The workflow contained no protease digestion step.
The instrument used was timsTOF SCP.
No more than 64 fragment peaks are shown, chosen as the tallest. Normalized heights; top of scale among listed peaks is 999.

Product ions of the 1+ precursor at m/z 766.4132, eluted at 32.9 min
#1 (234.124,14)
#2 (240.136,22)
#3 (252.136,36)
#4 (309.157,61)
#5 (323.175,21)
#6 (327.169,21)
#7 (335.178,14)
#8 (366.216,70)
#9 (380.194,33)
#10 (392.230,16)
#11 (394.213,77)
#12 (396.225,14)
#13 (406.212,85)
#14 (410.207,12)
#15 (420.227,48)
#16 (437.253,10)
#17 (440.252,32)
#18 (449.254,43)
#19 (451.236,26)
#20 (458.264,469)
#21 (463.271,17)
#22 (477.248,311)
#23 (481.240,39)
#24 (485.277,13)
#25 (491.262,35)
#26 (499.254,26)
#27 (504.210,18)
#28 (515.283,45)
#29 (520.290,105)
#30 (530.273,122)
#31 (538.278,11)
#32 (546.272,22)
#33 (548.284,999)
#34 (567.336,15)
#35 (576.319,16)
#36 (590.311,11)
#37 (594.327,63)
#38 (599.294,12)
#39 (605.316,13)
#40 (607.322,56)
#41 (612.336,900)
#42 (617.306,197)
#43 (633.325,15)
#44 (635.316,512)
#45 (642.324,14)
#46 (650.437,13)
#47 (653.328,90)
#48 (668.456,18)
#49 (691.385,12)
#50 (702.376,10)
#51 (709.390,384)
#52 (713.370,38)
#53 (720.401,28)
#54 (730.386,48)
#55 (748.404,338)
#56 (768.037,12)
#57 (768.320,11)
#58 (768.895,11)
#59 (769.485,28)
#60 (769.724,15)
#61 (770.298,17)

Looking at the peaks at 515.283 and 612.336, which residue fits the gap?
Measured gap 97.053 versus residue mass 97.053: a match to proline (P).

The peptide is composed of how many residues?
The peptide has 9 residues.

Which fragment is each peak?
internal-PAA at 240.14, b(3) at 252.14, b(4) at 309.16, internal-PGPA at 323.18, internal-PAAS at 327.17, internal-PGPAA at 394.21, b(5) at 406.21, internal-PPGPA at 420.23, y(5)-H2O at 440.25, a(6) at 449.25, y(5) at 458.26, b(6) at 477.25, internal-PGPAAS at 481.24, internal-PPGPAA at 491.26, y(6) at 515.28, a(7) at 520.29, b(7)-H2O at 530.27, b(7) at 548.28, y(7)-H2O at 594.33, a(8) at 607.32, y(7) at 612.34, b(8)-H2O at 617.31, b(8) at 635.32, y(8)-H2O at 691.39, y(8) at 709.39, p-H2O at 748.40

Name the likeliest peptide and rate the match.
GPPGPAASL
Match confidence: 99%

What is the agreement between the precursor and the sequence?
The m/z should be 766.4094 in theory, so the error is +5.0 ppm.

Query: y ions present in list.
y5, y6, y7 and y8.